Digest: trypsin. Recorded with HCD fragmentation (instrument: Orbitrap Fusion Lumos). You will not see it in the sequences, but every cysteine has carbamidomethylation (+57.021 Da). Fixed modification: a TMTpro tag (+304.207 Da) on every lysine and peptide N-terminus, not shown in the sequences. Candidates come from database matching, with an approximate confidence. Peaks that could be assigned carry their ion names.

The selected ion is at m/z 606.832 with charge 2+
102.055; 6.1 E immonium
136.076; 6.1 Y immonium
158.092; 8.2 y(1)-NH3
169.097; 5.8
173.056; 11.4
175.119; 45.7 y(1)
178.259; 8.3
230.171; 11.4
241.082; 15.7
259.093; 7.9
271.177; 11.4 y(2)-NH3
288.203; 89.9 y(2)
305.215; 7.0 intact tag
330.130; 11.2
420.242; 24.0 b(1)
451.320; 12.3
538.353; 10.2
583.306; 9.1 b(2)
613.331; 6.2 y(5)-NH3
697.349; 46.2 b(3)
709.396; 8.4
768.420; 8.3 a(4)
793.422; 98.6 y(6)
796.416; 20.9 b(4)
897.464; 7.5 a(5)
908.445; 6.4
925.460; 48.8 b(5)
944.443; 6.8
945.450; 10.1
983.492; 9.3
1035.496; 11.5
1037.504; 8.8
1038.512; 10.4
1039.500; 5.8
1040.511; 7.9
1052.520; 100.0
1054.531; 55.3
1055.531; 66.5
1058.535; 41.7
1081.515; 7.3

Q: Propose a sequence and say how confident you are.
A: DYNVEIR - 0.99